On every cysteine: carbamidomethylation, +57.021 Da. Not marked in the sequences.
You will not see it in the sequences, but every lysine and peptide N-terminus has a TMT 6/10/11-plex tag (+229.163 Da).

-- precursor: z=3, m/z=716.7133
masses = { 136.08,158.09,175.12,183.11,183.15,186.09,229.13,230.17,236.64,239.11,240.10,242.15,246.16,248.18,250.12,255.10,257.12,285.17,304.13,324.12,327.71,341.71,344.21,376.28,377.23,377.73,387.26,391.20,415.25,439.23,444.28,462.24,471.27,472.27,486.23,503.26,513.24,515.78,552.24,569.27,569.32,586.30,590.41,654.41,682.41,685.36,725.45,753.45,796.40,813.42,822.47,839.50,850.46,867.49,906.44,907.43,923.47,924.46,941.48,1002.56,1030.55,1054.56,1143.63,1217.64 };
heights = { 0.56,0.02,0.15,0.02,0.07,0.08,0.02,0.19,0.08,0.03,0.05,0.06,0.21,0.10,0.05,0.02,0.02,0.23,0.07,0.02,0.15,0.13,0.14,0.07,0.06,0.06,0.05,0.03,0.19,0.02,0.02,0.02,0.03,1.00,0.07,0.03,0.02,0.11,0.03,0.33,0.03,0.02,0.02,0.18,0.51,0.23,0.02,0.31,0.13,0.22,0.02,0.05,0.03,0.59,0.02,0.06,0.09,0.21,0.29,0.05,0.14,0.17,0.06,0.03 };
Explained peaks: y1 175.12, y2 246.16, y4 503.26, b1 344.21, b2 415.25, b3 472.27, b4 569.32, b5 682.41, b6 753.45, b7 867.49, b8 1030.55, b9 1143.63, y1-NH3 158.09, y2-NH3 229.13, y4-NH3 486.23, y5-CH4SO 586.30, y6-CH4SO 685.36, y7-CH4SO 813.42, y8-CH4SO 941.48, y9-CH4SO 1054.56, b7-NH3 850.46, a2 387.26, a3 444.28, a5 654.41, a6 725.45, a8 1002.56, int. AN 186.09, int. LQ 242.15, int. QQ 257.12, int. NYL 391.20, int. IANY 462.24, immonium Y 136.08, intact tag 230.17
Rank 1: NAGPIANYLQQVM(ox)QEAR
Probability: 0.90
Elemental formula: C89[13C]4H151N26[15N]O29S
Monoisotopic mass: 2147.0996 Da
Precursor error: +8.6 ppm
Explained intensity: 71%
Bonds covered: 12 of 16
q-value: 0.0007
Protein match: Schlafen family member 5 (SLFN5, Q08AF3)
Species: Homo sapiens
Observed mass: 2147.118 Da
Residues whose order the peaks leave open: Q10-M13, Q14-E15

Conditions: The analysed material came from Homo sapiens. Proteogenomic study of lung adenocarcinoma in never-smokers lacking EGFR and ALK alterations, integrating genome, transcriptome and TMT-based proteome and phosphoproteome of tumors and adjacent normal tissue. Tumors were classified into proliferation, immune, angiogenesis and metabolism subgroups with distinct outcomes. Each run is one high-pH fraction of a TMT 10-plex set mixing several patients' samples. Sample conditions: material: lung tissue; clinical group: never-smoker lung adenocarcinoma without EGFR or ALK alteration; extract: tryptic peptides, high-pH reversed-phase fraction, global proteome; fraction: 5. The proteins underwent trypsin digestion. Which instrument and fragmentation? Q Exactive and HCD.